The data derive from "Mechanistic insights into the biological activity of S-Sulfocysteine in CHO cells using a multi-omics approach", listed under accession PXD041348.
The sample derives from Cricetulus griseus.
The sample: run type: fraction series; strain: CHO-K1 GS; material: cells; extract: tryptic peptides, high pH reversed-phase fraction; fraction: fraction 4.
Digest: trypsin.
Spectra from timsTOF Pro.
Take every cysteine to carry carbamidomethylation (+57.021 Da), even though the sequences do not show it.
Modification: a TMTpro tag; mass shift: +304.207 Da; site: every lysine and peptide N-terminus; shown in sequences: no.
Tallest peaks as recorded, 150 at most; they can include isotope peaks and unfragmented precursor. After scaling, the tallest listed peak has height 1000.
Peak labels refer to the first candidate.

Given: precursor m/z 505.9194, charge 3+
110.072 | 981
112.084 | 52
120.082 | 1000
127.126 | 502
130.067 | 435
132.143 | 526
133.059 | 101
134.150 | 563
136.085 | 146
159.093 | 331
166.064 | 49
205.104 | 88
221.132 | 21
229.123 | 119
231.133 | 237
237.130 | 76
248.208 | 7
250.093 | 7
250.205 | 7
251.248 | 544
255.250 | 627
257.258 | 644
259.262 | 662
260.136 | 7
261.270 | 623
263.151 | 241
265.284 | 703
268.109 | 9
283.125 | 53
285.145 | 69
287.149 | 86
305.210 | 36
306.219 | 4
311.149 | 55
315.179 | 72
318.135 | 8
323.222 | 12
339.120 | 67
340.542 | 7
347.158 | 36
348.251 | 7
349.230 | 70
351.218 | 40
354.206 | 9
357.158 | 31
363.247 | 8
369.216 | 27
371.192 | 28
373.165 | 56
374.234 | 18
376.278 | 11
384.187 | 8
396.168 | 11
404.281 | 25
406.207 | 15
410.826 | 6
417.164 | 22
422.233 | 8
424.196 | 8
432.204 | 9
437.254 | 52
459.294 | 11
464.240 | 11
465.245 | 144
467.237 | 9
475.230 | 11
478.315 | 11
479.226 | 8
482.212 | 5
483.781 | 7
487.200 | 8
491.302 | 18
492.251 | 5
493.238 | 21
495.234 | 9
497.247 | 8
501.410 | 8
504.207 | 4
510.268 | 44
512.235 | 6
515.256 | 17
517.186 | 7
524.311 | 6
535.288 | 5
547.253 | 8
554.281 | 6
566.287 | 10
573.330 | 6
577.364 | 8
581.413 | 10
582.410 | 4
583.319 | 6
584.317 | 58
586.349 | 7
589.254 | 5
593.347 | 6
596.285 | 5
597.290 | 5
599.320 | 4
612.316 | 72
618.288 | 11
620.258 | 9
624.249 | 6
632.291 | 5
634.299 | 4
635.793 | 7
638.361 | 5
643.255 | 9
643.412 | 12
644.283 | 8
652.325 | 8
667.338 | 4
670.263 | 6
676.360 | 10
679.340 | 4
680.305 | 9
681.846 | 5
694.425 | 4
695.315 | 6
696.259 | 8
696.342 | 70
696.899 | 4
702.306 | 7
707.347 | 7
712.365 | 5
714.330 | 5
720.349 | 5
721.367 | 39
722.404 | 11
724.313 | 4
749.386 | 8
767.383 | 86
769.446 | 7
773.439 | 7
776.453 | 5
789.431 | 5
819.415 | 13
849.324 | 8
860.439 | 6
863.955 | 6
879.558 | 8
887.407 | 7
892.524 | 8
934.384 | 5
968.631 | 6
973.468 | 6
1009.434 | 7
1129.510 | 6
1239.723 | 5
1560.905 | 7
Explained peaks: y4 510.27; y5 +W 696.34; y6 +A 767.38; b1 +C 465.25; b2 +F 612.32; y3-NH3 406.21; y4-H2O 492.25; y4-NH3 493.24; y7-NH3 887.41; a1 437.25; a2 584.32; int HAWS 482.21; immonium H 110.07; immonium F 120.08; immonium W 159.09; tag reporter 127.13; tag reporter 132.14; tag reporter 134.15
Candidates:
1. CFHAWSTFR - high, 95%
Mods: only the fixed ones; Precursor error: -3.3 ppm; Matched intensity: 39%; Bonds covered: 5 of 8; Precursor neutral mass: 1514.736 Da